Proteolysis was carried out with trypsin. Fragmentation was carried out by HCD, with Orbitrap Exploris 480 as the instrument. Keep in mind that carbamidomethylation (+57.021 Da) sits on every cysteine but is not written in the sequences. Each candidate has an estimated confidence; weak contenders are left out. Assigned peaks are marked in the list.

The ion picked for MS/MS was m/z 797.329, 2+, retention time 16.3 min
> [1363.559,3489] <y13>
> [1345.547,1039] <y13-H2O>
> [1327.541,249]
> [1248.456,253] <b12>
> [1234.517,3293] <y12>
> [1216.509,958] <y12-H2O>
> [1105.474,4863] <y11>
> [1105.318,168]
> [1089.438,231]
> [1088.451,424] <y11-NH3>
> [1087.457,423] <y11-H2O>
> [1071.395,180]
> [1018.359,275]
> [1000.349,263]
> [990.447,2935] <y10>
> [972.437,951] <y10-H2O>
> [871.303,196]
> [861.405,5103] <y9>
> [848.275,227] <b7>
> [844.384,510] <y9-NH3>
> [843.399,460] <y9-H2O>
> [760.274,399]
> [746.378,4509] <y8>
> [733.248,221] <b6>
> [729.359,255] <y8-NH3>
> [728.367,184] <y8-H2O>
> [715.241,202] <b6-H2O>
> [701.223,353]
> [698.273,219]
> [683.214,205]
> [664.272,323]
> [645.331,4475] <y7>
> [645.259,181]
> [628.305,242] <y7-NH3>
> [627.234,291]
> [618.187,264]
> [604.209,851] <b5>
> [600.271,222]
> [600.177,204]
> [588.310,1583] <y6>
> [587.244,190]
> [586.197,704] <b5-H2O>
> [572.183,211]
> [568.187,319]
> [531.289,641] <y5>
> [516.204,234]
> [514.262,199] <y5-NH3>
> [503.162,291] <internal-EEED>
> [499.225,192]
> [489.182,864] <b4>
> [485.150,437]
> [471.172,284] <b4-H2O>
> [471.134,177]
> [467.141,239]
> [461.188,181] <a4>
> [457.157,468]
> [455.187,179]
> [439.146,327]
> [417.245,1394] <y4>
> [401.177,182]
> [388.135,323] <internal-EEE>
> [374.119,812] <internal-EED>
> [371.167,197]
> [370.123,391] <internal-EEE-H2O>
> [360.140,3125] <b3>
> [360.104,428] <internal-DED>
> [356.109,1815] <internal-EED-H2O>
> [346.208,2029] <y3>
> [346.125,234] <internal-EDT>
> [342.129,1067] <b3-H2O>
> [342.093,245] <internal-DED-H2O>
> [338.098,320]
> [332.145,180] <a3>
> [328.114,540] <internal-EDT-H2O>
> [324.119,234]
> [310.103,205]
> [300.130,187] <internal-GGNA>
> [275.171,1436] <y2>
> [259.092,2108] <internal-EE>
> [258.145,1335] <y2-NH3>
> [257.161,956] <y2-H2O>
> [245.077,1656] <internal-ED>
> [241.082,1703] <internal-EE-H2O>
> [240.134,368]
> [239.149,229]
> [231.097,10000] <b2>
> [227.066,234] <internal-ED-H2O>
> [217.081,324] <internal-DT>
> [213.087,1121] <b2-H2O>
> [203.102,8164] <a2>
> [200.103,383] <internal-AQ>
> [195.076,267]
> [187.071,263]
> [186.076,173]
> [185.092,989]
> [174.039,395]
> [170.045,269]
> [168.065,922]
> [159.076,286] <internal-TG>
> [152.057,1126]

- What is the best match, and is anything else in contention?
  TEEEDEDTGGNAAQK, very strong